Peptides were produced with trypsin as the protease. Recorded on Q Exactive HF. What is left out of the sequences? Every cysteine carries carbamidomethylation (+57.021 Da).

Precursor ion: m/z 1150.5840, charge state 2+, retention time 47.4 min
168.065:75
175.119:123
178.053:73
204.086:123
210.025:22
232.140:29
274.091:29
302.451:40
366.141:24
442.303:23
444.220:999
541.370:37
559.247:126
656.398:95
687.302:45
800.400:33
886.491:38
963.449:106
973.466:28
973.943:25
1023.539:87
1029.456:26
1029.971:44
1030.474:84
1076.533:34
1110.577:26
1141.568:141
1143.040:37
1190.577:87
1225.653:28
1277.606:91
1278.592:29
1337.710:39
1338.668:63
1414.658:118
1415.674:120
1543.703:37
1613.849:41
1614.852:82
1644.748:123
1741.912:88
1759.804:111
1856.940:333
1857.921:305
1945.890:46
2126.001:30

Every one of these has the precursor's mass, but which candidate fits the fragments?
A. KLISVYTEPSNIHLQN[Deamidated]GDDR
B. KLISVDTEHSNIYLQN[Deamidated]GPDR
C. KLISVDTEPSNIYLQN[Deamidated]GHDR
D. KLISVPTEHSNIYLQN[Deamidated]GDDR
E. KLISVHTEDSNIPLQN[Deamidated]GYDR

Option: B; peptide: KLISVDTEHSNIYLQN[Deamidated]GPDR.

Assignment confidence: 99%
Marked peaks: y1 (175.119) | b4 (442.303) | y4 (444.220) | b5 (541.370) | y5 (559.247) | b6 (656.398) | y6 (687.302) | y7 (800.400) | b8 (886.491) | y8 (963.449) | y17²⁺ (973.466) | b9 (1023.539) | y18²⁺ (1029.971) | y18²⁺ M+1 (1030.474) | y9 (1076.533) | b10 (1110.577) | p-H2O²⁺ (1141.568) | y10 (1190.577) | y11 (1277.606) | b12 (1337.710) | y12 (1414.658) | y12 M+1 (1415.674) | y13 (1543.703) | b14 (1613.849) | y14 (1644.748) | b15 (1741.912) | y15 (1759.804) | b16 (1856.940) | y17 (1945.890) | b19 (2126.001)